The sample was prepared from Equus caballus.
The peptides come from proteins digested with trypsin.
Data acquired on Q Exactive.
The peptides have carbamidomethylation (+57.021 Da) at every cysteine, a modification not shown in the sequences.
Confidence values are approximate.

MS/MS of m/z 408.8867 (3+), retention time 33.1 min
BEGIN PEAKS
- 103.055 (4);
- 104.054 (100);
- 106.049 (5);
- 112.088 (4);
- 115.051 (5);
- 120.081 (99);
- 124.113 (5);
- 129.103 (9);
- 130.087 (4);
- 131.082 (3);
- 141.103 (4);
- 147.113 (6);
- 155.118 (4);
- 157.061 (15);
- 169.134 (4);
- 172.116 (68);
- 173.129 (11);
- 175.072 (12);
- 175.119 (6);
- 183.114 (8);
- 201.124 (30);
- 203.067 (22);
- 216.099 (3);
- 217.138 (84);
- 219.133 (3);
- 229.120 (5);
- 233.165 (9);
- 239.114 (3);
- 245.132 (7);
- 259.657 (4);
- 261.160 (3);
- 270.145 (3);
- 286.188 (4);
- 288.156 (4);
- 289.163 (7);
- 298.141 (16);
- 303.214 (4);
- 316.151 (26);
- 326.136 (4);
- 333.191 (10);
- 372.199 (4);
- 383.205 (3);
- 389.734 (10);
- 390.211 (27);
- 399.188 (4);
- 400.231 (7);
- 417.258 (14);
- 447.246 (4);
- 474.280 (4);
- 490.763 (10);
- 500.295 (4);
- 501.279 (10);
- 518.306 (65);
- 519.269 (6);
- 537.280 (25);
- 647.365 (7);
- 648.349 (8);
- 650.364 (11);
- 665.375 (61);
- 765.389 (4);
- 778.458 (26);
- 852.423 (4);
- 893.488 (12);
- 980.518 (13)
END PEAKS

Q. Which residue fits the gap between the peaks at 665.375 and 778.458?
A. Gap 113.083: leucine or isoleucine (L/I), residue mass 113.084.

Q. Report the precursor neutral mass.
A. First m/z − 1.00728, then × 3: 1223.638 Da.

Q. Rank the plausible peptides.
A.
1) MLSDLFTNRK, 0.99

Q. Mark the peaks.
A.
immonium M 104.054
immonium F 120.081
a(2) 217.138
y(4) 518.306
y(5) 665.375
LS internal 201.124
y(6) 778.458
LSD internal 316.151
SD internal 203.067
LSD-H2O internal 298.141
y(3) 417.258
y(8) 980.518
SD-CO internal 175.072
y(7) 893.488
LS-CO internal 173.129
y(6)++ 389.734
y(8)++ 490.763
y(5)++ 333.191
y(4)-NH3 501.279
LF-CO internal 233.165
y(1)-H2O 129.103
y(5)-NH3 648.349
LS-H2O internal 183.114
y(5)-H2O 647.365
y(3)-NH3 400.231
b(2) 245.132
y(1) 147.113
FTNR internal 519.269
DL internal 229.120
y(2)-NH3 286.188
TNR internal 372.199
immonium R-NH3 112.088
y(4)-H2O 500.295
y(1)-NH3 130.087
y(2) 303.214
y(4)++ 259.657
y(7)++ 447.246
LF internal 261.160
TN internal 216.099

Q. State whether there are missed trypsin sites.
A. Yes: after R9 (1 in all).